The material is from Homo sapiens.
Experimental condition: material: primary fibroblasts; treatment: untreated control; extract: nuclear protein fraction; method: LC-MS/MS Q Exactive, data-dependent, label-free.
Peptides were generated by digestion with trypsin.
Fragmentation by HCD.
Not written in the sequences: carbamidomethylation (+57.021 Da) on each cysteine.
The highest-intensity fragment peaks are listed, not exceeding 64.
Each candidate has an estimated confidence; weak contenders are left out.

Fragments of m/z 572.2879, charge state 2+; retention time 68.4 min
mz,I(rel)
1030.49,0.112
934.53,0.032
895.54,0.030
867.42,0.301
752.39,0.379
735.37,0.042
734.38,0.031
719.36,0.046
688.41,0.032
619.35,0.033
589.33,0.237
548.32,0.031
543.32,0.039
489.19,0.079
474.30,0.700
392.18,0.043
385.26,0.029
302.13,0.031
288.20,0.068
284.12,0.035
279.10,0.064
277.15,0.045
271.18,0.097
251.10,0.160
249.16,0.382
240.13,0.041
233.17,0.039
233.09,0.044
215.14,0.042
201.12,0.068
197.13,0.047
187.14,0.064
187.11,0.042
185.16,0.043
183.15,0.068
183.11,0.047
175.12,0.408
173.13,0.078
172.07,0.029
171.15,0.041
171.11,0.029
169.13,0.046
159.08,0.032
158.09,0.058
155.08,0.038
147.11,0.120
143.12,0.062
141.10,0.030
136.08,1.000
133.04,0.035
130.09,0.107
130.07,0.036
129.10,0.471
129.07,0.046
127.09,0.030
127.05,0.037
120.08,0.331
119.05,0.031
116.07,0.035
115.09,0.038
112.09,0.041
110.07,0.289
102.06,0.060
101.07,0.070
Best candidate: IYDYN[Deamidated]SVIR
How sure: confident
Modified residues: deamidation on N5
Calculated monoisotopic mass: 1142.5608 Da
Matched intensity: 59%
Protein: Sorting nexin-9 (SNX9, Q9Y5X1)
Order taken from the database: S6-V7
Ion assignments:
  112.09 immonium R-NH3
  136.08 immonium Y
  158.09 y(1)-NH3
  175.12 y(1)
  187.11 int SV
  249.16 a(2)
  251.10 int YD-CO
  271.18 y(2)-NH3
  277.15 b(2)
  279.10 int YD
  284.12 int N[Deamidated]SV-H2O
  288.20 y(2)
  302.13 int N[Deamidated]SV
  392.18 b(3)
  474.30 y(4)
  589.33 y(5)
  734.38 y(6)-H2O
  735.37 y(6)-NH3
  752.39 y(6)
  867.42 y(7)
  1030.49 y(8)